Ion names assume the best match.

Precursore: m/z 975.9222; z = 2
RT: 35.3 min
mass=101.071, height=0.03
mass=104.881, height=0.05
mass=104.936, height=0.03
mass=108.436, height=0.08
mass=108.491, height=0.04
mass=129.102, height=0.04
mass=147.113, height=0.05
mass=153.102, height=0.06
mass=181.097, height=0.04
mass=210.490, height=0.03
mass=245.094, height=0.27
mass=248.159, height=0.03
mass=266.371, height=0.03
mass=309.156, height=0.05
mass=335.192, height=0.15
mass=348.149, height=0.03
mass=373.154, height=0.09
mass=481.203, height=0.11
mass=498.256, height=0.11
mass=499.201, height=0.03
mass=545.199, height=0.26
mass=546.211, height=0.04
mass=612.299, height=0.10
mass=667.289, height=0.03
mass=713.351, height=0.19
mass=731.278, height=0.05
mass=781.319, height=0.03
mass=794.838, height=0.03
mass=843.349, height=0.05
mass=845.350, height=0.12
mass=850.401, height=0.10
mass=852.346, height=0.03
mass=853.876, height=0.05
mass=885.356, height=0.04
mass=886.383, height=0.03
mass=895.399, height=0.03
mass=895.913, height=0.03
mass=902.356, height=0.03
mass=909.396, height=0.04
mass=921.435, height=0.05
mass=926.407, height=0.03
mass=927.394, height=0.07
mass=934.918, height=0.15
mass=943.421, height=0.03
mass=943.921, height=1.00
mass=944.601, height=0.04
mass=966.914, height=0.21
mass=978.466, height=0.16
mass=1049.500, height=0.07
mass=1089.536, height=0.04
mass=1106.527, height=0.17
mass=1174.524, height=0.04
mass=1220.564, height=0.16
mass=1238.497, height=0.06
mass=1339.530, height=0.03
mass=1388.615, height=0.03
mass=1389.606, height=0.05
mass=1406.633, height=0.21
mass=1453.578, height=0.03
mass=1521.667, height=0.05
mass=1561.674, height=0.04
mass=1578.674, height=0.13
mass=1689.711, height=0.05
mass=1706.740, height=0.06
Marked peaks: [(147.113, "y1"), (248.159, "y2"), (335.192, "y3"), (498.256, "y4"), (612.299, "y5"), (713.351, "y6"), (850.401, "y7"), (921.435, "y8"), (978.466, "y9"), (1049.500, "y10"), (1106.527, "y11"), (1220.564, "y12"), (1406.633, "y13"), (1521.667, "y14"), (1578.674, "y15"), (1706.740, "y16"), (853.876, "y16^2+"), (927.394, "y17^2+"), (245.094, "b2"), (373.154, "b3"), (545.199, "b5"), (731.278, "b6"), (902.356, "b8"), (1238.497, "b12"), (1339.530, "b13"), (1453.578, "b14"), (852.346, "b16^2+"), (129.102, "y1-H2O"), (1388.615, "y13-H2O"), (1389.606, "y13-NH3"), (1561.674, "y15-NH3"), (1689.711, "y16-NH3"), (845.350, "y16-NH3^2+"), (895.399, "y17-CH4SO^2+"), (181.097, "b2-CH4SO"), (309.156, "b3-CH4SO"), (481.203, "b5-CH4SO"), (781.319, "b7-CH4SO"), (843.349, "b16-H2O^2+"), (943.921, "precursor-CH4SO^2+"), (966.914, "precursor-H2O^2+"), (101.071, "Imm-Q")]
Suggested sequence: PM(ox)QGDWNGAGAHTNYSTK
Posterior probability: 98%
Modified residues: oxidation on M2 | Molecular formula: C82H119N25O29S | Mass error: -1.4 ppm | Share of listed intensity explained: 83%

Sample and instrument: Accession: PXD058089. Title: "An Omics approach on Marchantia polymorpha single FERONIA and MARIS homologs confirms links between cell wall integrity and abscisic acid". Sample from Marchantia polymorpha. Thalli with rhizoids ground, urea/DTT extraction, chloroform-methanol precipitation, trypsin digest; pooled library SCX StageTip fractionation; EASY-nLC 1200 C18 nanoLC, Q Exactive Plus, data-dependent Top15 HCD. Experimental condition: run type: fraction series; material: thallus with rhizoids; pooled conditions: Tak-1, Tak-2, Mpfer-1, Mpmri-1; extract: strong cation exchange fractionation; fraction: SCX fraction 8. Protein digestion was performed with trypsin. The measurements used Q Exactive Plus as the mass spectrometer and HCD for fragmentation.